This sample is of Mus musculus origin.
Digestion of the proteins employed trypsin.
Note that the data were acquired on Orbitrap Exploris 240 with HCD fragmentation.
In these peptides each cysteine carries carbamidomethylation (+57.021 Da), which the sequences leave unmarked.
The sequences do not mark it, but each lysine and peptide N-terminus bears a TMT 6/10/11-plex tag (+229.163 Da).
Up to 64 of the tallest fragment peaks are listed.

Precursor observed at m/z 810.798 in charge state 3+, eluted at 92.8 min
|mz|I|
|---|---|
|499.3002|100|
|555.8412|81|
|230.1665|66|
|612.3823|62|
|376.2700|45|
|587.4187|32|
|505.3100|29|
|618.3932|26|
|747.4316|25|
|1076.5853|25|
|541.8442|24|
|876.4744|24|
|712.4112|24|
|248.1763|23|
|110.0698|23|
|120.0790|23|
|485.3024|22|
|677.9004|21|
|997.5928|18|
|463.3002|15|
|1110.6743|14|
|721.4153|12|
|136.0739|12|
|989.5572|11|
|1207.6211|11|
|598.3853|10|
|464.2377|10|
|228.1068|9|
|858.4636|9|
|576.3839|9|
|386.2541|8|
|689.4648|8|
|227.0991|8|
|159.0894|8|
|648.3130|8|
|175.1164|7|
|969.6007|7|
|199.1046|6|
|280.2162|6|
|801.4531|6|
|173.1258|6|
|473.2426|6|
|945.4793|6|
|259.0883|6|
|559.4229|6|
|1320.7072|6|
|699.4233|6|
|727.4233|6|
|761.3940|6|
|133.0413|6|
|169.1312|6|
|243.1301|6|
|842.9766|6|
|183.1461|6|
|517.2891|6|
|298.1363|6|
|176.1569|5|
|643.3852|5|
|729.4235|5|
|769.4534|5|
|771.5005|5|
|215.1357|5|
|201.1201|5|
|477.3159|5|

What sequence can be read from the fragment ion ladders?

Neutral mass 2429.372 Da (precursor m/z 810.798, 3+).

y series, C-terminal residue first, counted from water plus a proton (19.018):
y1 376.2700: +357.2522 = K(+229.16)
y2 505.3100: +129.0400 = E
y3 618.3932: +113.0832 = L/I
y4 747.4316: +129.0384 = E
y5 876.4744: +129.0428 = E
y6 989.5572: +113.0828 = L/I
y7 1076.5853: +87.0281 = S
y8 1207.6211: +131.0358 = M
y9 1320.7072: +113.0861 = L/I
Taking the last y ion from MH+ leaves 1109.67 = an unread stretch

Reading the b ions from the N-terminus, with a proton (1.007) as the start:
b1 587.4187: +586.4114 = K(+229.16) with the terminal +229.16
b3 771.5005: +184.0818 = a gap that fits P + S (order open)
b5 997.5928: +226.0923 = a gap that fits E + P (order open)
b6 1110.6743: +113.0815 = L/I

These singly charged ions give only part of the sequence: K[184.0818 Da][226.0923 Da]LLMSLEELEK. L = Leu or Ile.

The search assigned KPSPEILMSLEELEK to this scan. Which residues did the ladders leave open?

- PS: calculated 184.085, observed 184.0818
- PE: calculated 226.095, observed 226.0923
Whole peptide: calculated 2429.406 Da, measured 2429.372.

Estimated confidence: 99%
Peaks accounted for: y1 376.2700, y2 505.3100, y3 618.3932, y4 747.4316, y5 876.4744, y6 989.5572, y7 1076.5853, y8 1207.6211, y9 1320.7072, b1 587.4187, b3 771.5005, b3 2+ 386.2541, b5 997.5928, b5 2+ 499.3002, b6 1110.6743, b6 2+ 555.8412, b7 2+ 612.3823, b8 2+ 677.9004, b9 2+ 721.4153, y4-H2O 729.4235, y5-H2O 858.4636, b9-H2O 2+ 712.4112, a1 559.4229, a5 969.6007, internal SL-CO 173.1258, internal PE-CO 199.1046, internal SL 201.1201, internal EI-CO 215.1357, internal PE 227.0991, internal EI 243.1301, internal EE 259.0883, tag ion 230.1665